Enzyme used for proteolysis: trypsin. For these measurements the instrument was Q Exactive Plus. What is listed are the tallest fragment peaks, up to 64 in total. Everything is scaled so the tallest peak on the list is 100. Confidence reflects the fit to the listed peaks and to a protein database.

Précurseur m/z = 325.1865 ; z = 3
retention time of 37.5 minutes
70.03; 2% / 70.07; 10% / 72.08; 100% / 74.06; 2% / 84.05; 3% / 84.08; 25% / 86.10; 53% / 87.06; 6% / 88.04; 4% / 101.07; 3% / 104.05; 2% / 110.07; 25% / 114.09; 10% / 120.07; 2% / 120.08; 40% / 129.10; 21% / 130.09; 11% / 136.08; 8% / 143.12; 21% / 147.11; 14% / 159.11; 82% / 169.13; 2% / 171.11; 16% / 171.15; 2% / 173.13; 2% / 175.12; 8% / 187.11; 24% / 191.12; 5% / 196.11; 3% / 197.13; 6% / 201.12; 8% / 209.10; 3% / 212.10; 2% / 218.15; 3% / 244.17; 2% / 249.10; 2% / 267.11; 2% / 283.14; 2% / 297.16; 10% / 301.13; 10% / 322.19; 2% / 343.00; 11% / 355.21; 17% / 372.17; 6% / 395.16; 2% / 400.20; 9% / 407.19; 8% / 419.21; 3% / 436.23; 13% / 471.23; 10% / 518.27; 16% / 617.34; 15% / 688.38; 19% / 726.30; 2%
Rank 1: SVVAVYHAK
Chance of being right: 0.99
Precursor mass error: -1.6 ppm | Matched intensity: 67% | Bonds covered: 7 of 8 | Measured neutral mass: 972.538 Da | Specificity: one end was not made by the enzyme | Order not shown by the fragments: S1-V2
Ions assigned:
72.08 imm. V
74.06 y1++
84.08 imm. K-NH3
110.07 imm. H
129.10 y1-H2O
130.09 y1-NH3
136.08 imm. Y
143.12 int(VA-CO)
147.11 y1
159.11 a2
171.11 int(VA)
187.11 b2
201.12 y2-NH3
209.10 int(HA)
218.15 y2
301.13 int(YH)
355.21 y3
372.17 int(YHA)
400.20 int(VYH)
471.23 int(AVYH)
518.27 y4
617.34 y5
688.38 y6